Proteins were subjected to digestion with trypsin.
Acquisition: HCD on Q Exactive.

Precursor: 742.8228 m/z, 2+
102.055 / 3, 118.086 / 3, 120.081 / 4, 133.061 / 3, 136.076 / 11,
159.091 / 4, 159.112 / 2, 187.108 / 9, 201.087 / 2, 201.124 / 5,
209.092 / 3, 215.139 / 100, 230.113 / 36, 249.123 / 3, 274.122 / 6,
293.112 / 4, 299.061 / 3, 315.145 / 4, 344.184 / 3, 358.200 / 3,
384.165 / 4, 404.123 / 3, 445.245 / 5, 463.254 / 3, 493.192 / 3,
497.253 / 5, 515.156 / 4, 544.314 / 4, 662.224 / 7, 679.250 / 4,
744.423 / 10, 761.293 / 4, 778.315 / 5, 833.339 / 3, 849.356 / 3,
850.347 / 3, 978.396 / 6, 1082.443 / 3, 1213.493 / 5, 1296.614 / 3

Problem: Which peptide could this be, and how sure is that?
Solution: QC(cam)DQFVAEYEPV [confident]

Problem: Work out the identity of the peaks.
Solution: {"Imm-E": 102.06, "y1": 118.09, "Imm-F": 120.08, "Imm-Y": 136.08, "internal-AE": 201.09, "y2": 215.14, "internal-EY": 293.11, "y3": 344.18, "b3": 404.12, "internal-AEYE": 493.19, "b4-NH3": 515.16, "b5-NH3": 662.22, "b5": 679.25, "b6-NH3": 761.29, "b6": 778.32, "b7": 849.36, "b8": 978.40}

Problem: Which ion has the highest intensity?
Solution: Identity of m/z 215.139: y2 - the last 2 residues (PV), charge 1+.

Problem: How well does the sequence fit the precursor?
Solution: The error is +1.4 ppm relative to the theoretical m/z of 742.8217.